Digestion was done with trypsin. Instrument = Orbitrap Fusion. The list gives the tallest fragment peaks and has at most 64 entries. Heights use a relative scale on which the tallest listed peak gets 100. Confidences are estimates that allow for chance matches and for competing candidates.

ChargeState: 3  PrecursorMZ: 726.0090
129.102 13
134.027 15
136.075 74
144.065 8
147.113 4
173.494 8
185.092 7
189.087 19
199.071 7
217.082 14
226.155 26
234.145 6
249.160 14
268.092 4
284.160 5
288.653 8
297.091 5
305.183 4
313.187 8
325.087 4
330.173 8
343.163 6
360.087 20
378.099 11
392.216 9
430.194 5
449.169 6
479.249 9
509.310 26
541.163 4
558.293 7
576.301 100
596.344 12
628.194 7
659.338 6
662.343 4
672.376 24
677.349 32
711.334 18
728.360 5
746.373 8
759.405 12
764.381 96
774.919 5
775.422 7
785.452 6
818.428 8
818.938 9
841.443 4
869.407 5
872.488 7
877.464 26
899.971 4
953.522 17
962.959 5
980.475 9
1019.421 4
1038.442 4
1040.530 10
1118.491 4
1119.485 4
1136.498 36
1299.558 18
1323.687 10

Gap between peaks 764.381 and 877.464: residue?
Between the peaks lies a gap of 113.083, matching leucine or isoleucine (L/I), for which the residue mass is 113.084.

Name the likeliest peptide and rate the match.
1) DTC[+58.0055]YSPKPSVYLSTPSSASK (confident)

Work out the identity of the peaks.
129.102 [y1-H2O] | 136.075 [imm Y] | 147.113 [y1] | 185.092 [internal-SP] | 189.087 [a2] | 199.071 [b2-H2O] | 217.082 [b2] | 226.155 [internal-PK] | 234.145 [y2] | 284.160 [internal-PSV] | 288.653 [y6²⁺] | 297.091 [internal-C[+58.0055]Y-CO] | 305.183 [y3] | 313.187 [internal-SPK] | 325.087 [internal-C[+58.0055]Y] | 330.173 [y7-H2O²⁺] | 343.163 [internal-PSSA] | 360.087 [b3-H2O] | 378.099 [b3] | 392.216 [y4] | 430.194 [internal-PSSAS] | 479.249 [y5] | 509.310 [internal-PKPSV] | 541.163 [b4] | 558.293 [y6-H2O] | 576.301 [y6] | 628.194 [b5] | 659.338 [y7-H2O] | 662.343 [y13²⁺] | 672.376 [internal-PKPSVY] | 677.349 [y7] | 746.373 [y8-H2O] | 764.381 [y8] | 774.919 [y15²⁺] | 775.422 [y15²⁺ isotope] | 818.428 [y16²⁺] | 877.464 [y9] | 899.971 [y17²⁺] | 980.475 [y18²⁺] | 1019.421 [b9-H2O] | 1040.530 [y10] | 1118.491 [b10-H2O] | 1119.485 [b10-H2O isotope] | 1136.498 [b10] | 1299.558 [b11] | 1323.687 [y13]

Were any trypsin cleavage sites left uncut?
None were missed.

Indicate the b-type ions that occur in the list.
b2, b3, b4, b5, b10 and b11.